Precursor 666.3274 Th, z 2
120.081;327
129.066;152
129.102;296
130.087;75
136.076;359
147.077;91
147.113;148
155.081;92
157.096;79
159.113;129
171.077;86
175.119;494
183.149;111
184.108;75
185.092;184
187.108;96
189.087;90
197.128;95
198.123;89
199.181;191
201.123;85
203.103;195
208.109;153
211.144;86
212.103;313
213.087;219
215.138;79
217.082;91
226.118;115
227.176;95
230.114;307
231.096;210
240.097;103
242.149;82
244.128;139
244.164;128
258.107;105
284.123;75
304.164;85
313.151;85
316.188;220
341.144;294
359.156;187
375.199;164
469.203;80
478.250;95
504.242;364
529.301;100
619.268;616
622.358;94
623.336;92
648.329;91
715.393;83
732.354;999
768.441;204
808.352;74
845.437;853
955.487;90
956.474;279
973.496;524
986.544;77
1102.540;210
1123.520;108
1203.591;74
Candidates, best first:
- GATEQLLDEAER, probability 99%
Mods: none
Calculated mass: 1330.6365 Da
Cleavages seen: 10 of 11
Neutral mass: 1330.640 Da
Order not shown by the fragments: G1-A2
Explained peaks:
y6	732.354
y7	845.437
y5	619.268
y8	973.496
y1	175.119
y4	504.242
b3-H2O	212.103
b3	230.114
b4-H2O	341.144
y8-NH3	956.474
internal TE-H2O	213.087
y9	1102.540
internal TE	231.096
internal TE-CO	203.103
internal LL-CO	199.181
b4	359.156
y3	375.199
b2	129.066
internal EQ	258.107
internal EQ-H2O	240.097
internal LL	227.176
y8-H2O²⁺	478.250
y8-H2O	955.487
y2	304.164
internal QL	242.149
b5-H2O	469.203
y10	1203.591

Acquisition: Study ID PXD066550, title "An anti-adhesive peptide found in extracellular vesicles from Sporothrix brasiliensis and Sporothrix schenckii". The sample was sourced from Sporothrix sp. Proteolysis: trypsin. These are HCD spectra acquired on Orbitrap Exploris 480.